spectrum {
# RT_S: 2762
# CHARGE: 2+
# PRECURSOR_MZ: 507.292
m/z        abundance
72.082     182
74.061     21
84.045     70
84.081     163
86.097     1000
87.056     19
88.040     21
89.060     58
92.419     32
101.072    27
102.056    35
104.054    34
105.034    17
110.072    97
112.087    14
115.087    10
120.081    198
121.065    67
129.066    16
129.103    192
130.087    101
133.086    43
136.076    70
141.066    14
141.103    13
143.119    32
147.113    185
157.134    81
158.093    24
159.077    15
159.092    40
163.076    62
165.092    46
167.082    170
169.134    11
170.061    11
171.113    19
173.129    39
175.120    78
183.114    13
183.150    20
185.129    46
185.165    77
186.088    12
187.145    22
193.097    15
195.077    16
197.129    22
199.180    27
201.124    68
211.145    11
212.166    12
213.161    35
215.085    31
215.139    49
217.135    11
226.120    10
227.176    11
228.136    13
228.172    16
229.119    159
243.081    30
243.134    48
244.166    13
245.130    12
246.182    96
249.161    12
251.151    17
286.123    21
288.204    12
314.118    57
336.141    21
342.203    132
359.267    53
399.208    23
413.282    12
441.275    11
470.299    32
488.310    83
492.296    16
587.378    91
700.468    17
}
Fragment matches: 147.113: y1, 246.182: y2, 359.267: y3, 488.310: y4, 587.378: y5, 700.468: y6, 243.081: b2, 314.118: b3, 129.103: y1-H2O, 130.087: y1-NH3, 228.172: y2-H2O, 470.299: y4-H2O, 84.045: a1, 215.085: a2, 286.123: a3, 157.134: int(AL-CO), 185.129: int(AL), 185.165: int(LV-CO), 201.124: int(VE-CO), 213.161: int(LV), 215.139: int(EL-CO), 229.119: int(VE), 243.134: int(EL), 342.203: int(LVE), 441.275: int(VELV), 72.082: V immonium, 84.081: K-NH3 immonium, 86.097: L/I immonium, 101.072: Q immonium, 102.056: E immonium, 104.054: M immonium
Peptide matches:
#1 [-17.0265]-QMALVELVK, probability 0.99
Theoretical neutral mass: 1012.5627 Da; Explained intensity: 67%; Protein match: Albumin (ALB, Q6WDN9); Species: Cavia porcellus; Measured neutral mass: 1012.569 Da; Residues the ladder does not order: Q1-M2

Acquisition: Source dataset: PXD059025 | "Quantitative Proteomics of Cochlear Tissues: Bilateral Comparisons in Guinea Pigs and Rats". The study covers Rattus norvegicus and Cavia porcellus. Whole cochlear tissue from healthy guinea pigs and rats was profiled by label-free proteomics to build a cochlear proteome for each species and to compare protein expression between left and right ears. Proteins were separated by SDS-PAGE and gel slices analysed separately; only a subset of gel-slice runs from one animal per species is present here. Experimental condition: run type: fraction series; material: cochlea (whole tissue); health: healthy; extract: SDS-PAGE in-gel trypsin digest; fraction: gel slice 4. enzyme=trypsin. Mass spectrometer: Q Exactive. Fragmentation method: HCD.